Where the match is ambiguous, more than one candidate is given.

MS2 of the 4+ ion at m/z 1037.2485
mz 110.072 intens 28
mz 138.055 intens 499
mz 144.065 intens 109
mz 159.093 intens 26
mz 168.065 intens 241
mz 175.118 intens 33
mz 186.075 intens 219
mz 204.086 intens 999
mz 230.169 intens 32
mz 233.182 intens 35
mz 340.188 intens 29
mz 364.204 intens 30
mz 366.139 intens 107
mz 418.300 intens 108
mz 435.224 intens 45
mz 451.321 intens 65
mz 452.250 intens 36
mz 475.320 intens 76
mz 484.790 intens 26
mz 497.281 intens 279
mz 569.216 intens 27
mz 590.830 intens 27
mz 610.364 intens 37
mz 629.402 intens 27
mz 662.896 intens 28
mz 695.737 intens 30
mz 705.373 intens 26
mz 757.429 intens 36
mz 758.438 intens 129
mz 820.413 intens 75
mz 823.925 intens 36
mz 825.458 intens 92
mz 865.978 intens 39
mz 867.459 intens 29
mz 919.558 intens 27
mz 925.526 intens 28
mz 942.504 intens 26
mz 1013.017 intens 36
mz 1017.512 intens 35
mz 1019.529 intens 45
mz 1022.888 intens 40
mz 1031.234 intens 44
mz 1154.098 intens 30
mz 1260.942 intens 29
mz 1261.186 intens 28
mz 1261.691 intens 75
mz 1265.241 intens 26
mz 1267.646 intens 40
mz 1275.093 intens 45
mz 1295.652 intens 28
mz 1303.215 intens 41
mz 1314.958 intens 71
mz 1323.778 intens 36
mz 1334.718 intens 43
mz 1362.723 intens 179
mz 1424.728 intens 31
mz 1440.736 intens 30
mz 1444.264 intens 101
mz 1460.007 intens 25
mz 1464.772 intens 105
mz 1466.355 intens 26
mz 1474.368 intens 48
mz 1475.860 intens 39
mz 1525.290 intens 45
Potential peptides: {"(+304.21)-IGPGEPLELLC(+57.02)N(+1622.58)VSGALPPAGR with an M+2 precursor": 0.90}
PTMs: a TMTpro tag on the N-terminus, carbamidomethylation on C11 and an N-glycan of composition HexNAc4Hex5 on N12
Intensity explained: 65%
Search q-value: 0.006
Protein match: Immunoglobulin superfamily member 8 (IGSF8, Q969P0)
Protein positions: 316-337
Assignments:
HexNAc fragment 138.055
HexNAc fragment 144.065
HexNAc-2H2O 168.065
y_1 175.118
HexNAc-H2O 186.075
HexNAc 204.086
int EPL 340.188
HexHexNAc 366.139
b_1 418.300
b_2 475.320
y_5 497.281
y_6 610.364
b_4 629.402
b_5 758.438
y_9 825.458
Y0²⁺ 1261.186
Y0²⁺ 13C 1261.691
b_10 1323.778
Y1²⁺ 1362.723

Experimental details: Organism(s): Homo sapiens. Sample conditions: run type: fraction series; material: spinal cord tissue; extract: high-pH reversed-phase peptide fraction; fraction: 05. Proteolysis was carried out with trypsin. Fragmentation: HCD; instrument: Orbitrap Astral.